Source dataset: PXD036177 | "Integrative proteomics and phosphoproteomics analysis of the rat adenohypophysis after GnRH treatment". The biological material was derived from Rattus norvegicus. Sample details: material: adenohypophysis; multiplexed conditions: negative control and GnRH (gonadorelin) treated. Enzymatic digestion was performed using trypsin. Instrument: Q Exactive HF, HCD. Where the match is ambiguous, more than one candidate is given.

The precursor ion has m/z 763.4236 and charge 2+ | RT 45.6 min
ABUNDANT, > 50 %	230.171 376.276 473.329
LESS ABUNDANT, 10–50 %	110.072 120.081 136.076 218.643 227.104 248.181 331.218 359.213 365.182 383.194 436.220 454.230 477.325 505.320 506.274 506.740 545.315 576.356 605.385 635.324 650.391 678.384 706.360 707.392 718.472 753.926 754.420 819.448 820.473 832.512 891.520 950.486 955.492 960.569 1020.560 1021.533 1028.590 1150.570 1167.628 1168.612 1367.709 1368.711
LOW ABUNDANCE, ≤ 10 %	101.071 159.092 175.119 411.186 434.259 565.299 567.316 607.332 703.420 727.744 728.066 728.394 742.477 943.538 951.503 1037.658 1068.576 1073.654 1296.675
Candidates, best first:
1. (tmt)-EFEALMAEK(tmt) | high, 99%
Mods: a TMT 6/10/11-plex tag on the N-terminus and a TMT 6/10/11-plex tag on K9
Precursor error: +4.1 ppm
Backbone bonds with an ion: 8 of 8
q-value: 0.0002
Source protein: Golgin B1 (Golgb1, G3V6A8)
Position in protein: 1718-1726
Peak labels: 120.081 = immonium F | 230.171 = tag ion | 331.218 = a1 | 359.213 = b1 | 376.276 = y1 | 505.320 = y2 | 506.274 = b2 | 576.356 = y3 | 607.332 = a3 | 635.324 = b3 | 706.360 = b4 | 707.392 = y4 | 754.420 = prec-H2O++ | 819.448 = b5 | 820.473 = y5 | 891.520 = y6 | 950.486 = b6 | 1020.560 = y7 | 1021.533 = b7 | 1150.570 = b8 | 1167.628 = y8